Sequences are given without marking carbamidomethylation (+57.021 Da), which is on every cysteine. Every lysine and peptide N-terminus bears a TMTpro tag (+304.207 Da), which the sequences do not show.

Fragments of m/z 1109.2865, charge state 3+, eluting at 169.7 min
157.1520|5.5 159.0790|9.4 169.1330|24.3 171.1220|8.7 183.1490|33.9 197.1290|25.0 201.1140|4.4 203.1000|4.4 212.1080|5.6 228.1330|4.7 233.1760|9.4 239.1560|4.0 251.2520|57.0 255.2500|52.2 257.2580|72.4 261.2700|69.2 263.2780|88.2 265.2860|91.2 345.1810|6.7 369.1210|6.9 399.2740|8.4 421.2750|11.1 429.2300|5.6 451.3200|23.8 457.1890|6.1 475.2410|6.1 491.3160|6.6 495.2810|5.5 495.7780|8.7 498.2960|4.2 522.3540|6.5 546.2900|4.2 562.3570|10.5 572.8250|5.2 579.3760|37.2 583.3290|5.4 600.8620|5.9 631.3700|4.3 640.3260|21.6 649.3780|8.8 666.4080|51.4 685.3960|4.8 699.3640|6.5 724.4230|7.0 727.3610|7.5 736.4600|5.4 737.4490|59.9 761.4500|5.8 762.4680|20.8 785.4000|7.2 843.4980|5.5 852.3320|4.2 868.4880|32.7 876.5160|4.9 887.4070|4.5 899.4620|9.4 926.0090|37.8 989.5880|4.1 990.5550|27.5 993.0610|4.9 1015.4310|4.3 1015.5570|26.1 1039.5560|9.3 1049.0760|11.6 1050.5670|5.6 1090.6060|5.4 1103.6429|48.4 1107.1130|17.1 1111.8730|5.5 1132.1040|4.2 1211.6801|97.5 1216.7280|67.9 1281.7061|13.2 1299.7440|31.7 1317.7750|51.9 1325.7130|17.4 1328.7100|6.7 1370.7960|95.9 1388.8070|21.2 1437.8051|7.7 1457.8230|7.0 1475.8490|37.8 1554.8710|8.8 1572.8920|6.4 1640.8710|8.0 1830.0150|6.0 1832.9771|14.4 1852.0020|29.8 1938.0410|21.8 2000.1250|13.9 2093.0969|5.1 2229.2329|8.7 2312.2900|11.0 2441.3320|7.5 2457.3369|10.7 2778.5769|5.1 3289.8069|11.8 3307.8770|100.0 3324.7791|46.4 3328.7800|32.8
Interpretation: SVASIGGNIITASPISDLNPVFMASGAK
Probability correct: 0.99
Molecular formula: C135[13C]14H247N33[15N]4O45S
Calculated monoisotopic mass: 3324.8249 Da
Precursor error: +3.8 ppm
Intensity explained: 48%
Backbone bonds with an ion: 22 of 27
Measured neutral mass: 3324.838 Da
Assigned peaks:
451.3200: y1+
522.3540: y2+
579.3760: y3+
666.4080: y4+
737.4490: y5+
868.4880: y6+
1015.5570: y7+
1211.6801: y9+
1325.7130: y10+
1640.8710: y13+
926.0090: y15++
1938.0410: y16+
491.3160: b2+
562.3570: b3+
649.3780: b4+
762.4680: b5+
876.5160: b7+
990.5550: b8+
1103.6429: b9+
1216.7280: b10+
1317.7750: b11+
1388.8070: b12+
1475.8490: b13+
1572.8920: b14+
1832.9771: y15-H2O+
2093.0969: y18-NH3+
631.3700: b4-H2O+
1299.7440: b11-H2O+
1370.7960: b12-H2O+
1457.8230: b13-H2O+
1554.8710: b14-H2O+
2441.3320: b22-NH3+
169.1330: internal-PV-CO
197.1290: internal-PV
228.1330: internal-NI
475.2410: internal-PVFM

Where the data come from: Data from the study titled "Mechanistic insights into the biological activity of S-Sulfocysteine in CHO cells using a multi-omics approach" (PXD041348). The sample analysed here came from Cricetulus griseus. Sample conditions: run type: fraction series; strain: CHO-K1 GS; material: cells; extract: tryptic peptides, high pH reversed-phase fraction; fraction: fraction 4. The proteins underwent trypsin digestion. Which instrument? timsTOF Pro.